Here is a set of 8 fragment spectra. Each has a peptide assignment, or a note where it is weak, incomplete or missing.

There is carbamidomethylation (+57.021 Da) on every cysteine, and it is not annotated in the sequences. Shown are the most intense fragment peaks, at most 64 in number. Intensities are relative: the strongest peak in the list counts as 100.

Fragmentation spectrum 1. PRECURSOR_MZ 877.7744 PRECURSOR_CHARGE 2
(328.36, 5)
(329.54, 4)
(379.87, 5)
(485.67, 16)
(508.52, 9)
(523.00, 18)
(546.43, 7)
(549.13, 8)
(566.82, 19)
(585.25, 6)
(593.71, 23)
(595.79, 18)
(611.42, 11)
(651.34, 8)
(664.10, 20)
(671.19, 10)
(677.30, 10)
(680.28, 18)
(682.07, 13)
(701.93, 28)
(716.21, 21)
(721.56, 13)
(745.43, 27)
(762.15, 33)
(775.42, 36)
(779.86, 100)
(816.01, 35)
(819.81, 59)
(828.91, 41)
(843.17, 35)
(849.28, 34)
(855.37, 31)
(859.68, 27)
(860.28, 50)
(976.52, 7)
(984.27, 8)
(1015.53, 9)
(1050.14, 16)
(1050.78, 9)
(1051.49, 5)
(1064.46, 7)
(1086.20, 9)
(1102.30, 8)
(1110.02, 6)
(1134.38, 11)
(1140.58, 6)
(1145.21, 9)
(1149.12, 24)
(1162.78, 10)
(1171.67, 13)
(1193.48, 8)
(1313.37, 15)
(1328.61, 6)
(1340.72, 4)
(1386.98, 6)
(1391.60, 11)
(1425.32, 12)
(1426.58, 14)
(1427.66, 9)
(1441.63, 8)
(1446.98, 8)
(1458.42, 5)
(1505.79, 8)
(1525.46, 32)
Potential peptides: unknown

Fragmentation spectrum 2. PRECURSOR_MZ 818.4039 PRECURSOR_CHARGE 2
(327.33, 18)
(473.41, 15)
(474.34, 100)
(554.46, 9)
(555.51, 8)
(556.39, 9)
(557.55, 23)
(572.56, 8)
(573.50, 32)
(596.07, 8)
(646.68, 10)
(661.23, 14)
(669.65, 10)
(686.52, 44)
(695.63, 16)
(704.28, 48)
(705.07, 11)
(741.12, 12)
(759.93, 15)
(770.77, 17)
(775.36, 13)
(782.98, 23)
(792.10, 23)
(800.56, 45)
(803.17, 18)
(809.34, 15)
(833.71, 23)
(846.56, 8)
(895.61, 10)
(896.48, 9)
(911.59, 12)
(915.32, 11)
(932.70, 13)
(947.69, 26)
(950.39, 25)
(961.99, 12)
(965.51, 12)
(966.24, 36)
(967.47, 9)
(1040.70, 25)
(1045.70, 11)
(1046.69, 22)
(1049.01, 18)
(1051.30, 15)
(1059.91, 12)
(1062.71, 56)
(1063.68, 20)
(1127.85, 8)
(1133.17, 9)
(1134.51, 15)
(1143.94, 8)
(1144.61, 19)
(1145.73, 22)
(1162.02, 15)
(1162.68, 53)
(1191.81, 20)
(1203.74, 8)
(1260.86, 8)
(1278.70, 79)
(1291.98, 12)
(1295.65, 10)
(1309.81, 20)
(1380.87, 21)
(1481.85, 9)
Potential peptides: not identified

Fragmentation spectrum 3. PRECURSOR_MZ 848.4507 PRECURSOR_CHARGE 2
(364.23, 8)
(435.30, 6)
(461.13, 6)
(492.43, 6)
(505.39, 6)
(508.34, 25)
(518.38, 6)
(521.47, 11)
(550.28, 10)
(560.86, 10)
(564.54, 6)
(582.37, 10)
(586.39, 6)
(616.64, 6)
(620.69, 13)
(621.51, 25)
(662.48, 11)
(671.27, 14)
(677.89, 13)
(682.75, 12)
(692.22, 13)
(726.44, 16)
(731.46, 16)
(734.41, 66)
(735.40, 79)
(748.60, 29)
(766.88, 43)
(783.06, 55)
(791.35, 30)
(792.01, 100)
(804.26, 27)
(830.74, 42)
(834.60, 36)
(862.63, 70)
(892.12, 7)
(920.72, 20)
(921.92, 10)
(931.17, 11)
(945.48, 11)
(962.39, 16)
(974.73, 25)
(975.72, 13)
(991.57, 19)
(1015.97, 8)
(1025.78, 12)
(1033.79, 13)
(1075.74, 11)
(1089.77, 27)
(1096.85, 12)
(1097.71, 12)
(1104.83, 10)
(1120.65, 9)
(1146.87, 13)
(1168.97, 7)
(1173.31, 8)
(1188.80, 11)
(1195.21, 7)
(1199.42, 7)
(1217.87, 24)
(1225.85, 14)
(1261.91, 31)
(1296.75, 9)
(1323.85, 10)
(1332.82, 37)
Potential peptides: none found

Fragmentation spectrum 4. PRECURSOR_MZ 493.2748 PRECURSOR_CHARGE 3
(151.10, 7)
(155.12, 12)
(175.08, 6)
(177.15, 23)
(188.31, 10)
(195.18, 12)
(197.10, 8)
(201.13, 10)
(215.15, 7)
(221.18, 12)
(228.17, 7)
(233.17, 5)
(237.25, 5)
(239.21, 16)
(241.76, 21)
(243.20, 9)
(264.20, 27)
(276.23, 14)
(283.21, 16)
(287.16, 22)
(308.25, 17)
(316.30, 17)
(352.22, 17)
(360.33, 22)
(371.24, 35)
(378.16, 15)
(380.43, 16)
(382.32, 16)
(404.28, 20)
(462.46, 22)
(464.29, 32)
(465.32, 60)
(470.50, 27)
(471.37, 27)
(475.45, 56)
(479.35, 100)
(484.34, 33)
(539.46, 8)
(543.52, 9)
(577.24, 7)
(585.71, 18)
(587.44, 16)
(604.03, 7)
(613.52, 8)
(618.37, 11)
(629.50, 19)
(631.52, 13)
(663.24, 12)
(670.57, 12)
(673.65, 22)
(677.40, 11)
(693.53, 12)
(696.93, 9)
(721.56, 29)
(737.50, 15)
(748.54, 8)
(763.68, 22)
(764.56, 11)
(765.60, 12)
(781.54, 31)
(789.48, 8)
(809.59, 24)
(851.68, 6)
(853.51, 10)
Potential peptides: no confident match

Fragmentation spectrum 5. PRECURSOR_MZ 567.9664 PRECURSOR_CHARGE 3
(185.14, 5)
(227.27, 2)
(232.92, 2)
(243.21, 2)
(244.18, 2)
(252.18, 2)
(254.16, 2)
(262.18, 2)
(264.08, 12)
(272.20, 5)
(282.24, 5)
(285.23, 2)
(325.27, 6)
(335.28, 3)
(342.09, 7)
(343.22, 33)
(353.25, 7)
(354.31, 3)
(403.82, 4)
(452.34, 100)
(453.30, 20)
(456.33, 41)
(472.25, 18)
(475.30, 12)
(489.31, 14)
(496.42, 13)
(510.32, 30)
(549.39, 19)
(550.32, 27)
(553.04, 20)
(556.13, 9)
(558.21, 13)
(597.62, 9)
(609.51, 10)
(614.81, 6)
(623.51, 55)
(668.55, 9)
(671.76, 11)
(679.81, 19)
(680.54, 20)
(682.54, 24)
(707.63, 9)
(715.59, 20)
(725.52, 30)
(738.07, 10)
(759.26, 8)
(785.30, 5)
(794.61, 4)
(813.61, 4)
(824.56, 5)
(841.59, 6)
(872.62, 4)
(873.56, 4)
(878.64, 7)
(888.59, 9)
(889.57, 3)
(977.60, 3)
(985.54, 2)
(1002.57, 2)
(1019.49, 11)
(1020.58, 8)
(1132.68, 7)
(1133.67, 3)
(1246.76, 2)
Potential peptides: unassigned

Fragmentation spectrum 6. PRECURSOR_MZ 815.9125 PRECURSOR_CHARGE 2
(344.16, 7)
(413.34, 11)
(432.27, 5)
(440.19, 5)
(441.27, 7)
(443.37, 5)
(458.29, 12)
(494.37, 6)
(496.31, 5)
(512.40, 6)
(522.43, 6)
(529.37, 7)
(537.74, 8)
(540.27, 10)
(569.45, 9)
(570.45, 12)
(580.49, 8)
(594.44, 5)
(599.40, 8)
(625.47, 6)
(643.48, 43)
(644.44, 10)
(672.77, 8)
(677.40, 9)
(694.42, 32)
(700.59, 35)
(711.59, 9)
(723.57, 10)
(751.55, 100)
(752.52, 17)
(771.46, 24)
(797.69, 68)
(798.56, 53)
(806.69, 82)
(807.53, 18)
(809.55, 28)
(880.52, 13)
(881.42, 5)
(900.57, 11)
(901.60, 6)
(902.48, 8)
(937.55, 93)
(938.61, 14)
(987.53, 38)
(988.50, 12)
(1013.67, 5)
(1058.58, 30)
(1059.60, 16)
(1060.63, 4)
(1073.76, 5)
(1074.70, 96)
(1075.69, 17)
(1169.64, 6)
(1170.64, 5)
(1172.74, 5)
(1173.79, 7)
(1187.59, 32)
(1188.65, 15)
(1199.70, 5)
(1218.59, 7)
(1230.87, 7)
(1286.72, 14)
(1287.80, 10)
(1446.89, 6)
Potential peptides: none found

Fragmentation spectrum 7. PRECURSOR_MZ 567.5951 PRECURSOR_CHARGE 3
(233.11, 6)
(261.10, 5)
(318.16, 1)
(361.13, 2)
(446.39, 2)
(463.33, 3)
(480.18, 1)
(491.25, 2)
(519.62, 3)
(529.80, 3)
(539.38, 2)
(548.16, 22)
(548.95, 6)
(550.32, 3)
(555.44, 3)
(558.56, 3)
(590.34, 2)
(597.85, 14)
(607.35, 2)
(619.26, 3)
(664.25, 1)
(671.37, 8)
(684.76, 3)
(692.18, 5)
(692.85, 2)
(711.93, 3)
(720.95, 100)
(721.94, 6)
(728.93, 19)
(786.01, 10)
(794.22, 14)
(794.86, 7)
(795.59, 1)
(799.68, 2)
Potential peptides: no peptide assigned

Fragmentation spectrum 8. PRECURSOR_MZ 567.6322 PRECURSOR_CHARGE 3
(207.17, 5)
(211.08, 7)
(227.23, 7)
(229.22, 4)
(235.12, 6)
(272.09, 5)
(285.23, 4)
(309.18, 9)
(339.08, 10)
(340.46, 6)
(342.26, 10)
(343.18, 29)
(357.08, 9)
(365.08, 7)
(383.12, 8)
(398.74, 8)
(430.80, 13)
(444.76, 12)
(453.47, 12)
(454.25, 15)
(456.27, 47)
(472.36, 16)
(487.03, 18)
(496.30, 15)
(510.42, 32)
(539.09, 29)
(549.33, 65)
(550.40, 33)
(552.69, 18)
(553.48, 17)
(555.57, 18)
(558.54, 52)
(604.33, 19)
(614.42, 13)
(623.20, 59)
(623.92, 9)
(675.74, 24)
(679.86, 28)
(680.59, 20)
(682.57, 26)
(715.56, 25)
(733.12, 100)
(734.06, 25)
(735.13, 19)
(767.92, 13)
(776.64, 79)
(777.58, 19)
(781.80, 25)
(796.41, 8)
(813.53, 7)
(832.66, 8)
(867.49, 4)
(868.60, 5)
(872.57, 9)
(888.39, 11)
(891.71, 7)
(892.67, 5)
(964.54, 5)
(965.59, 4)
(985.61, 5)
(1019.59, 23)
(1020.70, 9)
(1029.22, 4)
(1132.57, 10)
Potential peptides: no reliable match

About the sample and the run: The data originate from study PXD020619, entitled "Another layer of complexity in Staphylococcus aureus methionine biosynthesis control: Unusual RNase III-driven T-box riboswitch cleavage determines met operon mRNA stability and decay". The specimen is from Staphylococcus aureus subsp. aureus str. Newman. Proteins were digested with trypsin. Expect fragment mass errors of up to 0.5 m/z.